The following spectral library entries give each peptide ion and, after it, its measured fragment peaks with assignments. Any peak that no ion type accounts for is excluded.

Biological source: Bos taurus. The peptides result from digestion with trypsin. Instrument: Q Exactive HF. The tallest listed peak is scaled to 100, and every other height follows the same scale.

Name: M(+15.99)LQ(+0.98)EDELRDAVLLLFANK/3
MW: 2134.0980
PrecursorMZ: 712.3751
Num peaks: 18
197.128 19 b2-CH4SO
213.160 15 internal VL
233.132 100 a2
261.126 20 b2
261.154 46 y2
332.192 27 y3
479.257 17 y4
574.250 22 b9^2
592.344 37 y5
659.307 20 b11^2
686.916 19 y12^2
691.042 21 parent-CH4SO^3
691.376 30 parent-CH4SO^3 isotope
818.506 23 y7
873.466 37 y15^2
929.489 21 y16-NH3^2
938.000 60 b16^2
994.541 29 y17^2
Confidence in the match: 98%

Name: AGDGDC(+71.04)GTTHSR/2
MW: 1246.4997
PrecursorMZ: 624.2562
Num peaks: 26
101.071 9 a2
129.066 27 b2
173.056 15 internal GD
175.119 27 y1
244.092 17 b3
262.151 54 y2
288.082 11 internal DGD
345.102 16 internal GDGD
398.129 9 b5-H2O
399.209 37 y3
408.176 11 y7-NH3^2
416.140 27 b5
416.689 52 y7^2
493.710 13 y9-H2O^2
500.256 42 y4
502.715 62 y9^2
551.220 11 y10-H2O^2
560.224 30 y10^2
579.734 18 y11-H2O^2
588.736 24 y11^2
601.303 23 y5
615.253 27 parent-H2O^2
658.328 100 y6
832.371 71 y7
947.393 19 y8
1004.421 20 y9
Confidence in the match: 99%